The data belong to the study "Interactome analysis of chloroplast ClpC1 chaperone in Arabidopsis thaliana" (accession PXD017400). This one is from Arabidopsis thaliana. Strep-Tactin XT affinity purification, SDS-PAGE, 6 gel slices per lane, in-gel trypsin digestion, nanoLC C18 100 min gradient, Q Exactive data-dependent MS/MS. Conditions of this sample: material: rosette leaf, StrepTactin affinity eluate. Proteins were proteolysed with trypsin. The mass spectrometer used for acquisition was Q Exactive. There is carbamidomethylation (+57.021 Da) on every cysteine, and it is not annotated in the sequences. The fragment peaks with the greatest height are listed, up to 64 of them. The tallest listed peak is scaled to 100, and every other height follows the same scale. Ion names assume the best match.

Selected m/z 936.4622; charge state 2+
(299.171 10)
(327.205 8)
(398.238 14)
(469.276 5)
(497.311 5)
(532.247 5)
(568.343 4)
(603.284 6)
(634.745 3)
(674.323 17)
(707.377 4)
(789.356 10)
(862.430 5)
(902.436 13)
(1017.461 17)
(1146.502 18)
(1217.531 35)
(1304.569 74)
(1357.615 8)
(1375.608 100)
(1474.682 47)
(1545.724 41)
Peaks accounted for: y4 = 532.25, y5 +A = 603.28, y6 +A = 674.32, y7 +D = 789.36, y8 +I = 902.44, y9 +D = 1017.46, y10 +E = 1146.50, y11 +A = 1217.53, y12 +S = 1304.57, y13 +A = 1375.61, y14 +V = 1474.68, y15 +A = 1545.72, b4 = 327.21, b5 +A = 398.24, b6 +V = 497.31, b7 +A = 568.34, y13-H2O = 1357.62
Candidate: GVAVAVASAEDIDAANNER, probability 99%
Mods: none
Formula: C76H126N24O31
Calculated monoisotopic mass: 1870.9021 Da
Share of listed intensity explained: 94%
Bonds covered: 12 of 18
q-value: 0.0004
Observed mass: 1870.910 Da
Order not shown by the fragments: G1-V4, N16-R19